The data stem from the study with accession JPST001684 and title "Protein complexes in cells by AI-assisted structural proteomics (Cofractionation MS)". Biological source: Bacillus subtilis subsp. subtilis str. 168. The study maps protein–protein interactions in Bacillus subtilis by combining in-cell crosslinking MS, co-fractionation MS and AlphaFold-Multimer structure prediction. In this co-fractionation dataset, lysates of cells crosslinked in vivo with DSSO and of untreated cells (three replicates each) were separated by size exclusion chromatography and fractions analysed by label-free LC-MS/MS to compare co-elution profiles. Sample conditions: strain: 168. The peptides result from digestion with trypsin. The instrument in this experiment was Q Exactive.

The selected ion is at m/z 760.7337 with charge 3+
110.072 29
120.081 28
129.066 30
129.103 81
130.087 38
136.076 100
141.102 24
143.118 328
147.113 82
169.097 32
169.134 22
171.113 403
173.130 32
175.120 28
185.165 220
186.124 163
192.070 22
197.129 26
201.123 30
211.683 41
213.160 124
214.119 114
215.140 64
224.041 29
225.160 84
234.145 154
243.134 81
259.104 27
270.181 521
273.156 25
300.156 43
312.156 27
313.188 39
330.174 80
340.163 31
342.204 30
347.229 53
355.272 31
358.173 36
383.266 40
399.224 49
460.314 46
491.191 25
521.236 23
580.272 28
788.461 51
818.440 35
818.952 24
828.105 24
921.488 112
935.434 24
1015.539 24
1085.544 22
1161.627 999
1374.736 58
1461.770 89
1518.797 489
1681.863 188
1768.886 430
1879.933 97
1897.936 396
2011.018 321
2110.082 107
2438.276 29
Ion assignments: y1 (147.113), y2 (234.145), y3 (347.229), y4 (460.314), y7 (788.461), y10 (1161.627), y13 (1374.736), y14 (1461.770), y15 (1518.797), y16 (1681.863), y17 (1768.886), y18 (1897.936), y19 (2011.018), y20 (2110.082), b2 (171.113), b3 (270.181), b4 (383.266), y1-H2O (129.103), y1-NH3 (130.087), y18-H2O (1879.933), a2 (143.118), a4 (355.272), int(VP-CO) (169.134), int(LS-CO) (173.130), int(IV-CO) (185.165), int(VP) (197.129), int(LS) (201.123), int(IV) (213.160), int(GGV) (214.119), int(IE-CO) (215.140), int(IE) (243.134), int(GSGG) (259.104), int(VIE) (342.204), imm. F (120.081), imm. Y (136.076)
Possible peptides:
1. GIVIESYGSGGVPFEGRDILSK [near certain, 99%]
Mods: none; Molecular formula: C102H162N26O33; Calculated monoisotopic mass: 2279.1798 Da; Mass error: -0.2 ppm; Share of listed intensity explained: 83%; Species: Bacillus subtilis